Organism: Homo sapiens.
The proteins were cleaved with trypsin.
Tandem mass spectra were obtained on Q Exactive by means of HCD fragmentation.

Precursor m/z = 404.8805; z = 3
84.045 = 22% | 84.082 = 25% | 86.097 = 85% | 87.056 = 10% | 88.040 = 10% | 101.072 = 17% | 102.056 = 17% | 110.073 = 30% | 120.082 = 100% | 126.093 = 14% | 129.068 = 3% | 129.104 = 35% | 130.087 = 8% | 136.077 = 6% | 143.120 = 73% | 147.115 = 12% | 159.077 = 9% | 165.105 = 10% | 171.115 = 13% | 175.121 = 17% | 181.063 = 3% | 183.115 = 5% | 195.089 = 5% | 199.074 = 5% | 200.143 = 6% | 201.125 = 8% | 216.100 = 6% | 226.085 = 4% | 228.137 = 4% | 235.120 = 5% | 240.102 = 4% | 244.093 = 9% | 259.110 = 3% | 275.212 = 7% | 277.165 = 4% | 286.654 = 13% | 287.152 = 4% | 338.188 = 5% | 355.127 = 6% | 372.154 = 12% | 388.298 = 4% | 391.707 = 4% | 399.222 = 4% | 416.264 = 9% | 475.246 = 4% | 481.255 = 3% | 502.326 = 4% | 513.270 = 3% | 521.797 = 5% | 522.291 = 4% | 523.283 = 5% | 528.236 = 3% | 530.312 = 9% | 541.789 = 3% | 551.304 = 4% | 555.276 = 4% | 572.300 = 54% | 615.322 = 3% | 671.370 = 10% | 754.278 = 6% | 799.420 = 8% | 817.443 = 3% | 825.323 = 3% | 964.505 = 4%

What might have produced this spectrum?
GLNEQVPHYR, probability 0.99

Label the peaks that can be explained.
y1+ 175.121, y2+ 338.188, y3+ 475.246, y4+ 572.300, y4++ 286.654, y5+ 671.370, b2+ 171.115, y4-NH3+ 555.276, y6-NH3++ 391.707, a2+ 143.120, internal LN-CO 200.143, internal NE-CO 216.100, internal NE-H2O 226.085, internal LN 228.137, internal PH 235.120, internal NE 244.093, internal NEQ 372.154, immonium E-H2O 84.045, immonium L/I 86.097, immonium N 87.056, immonium Q 101.072, immonium E 102.056, immonium H 110.073, immonium Y 136.077

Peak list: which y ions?
y1, y2, y3, y4 and y5.

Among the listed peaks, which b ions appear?
b2.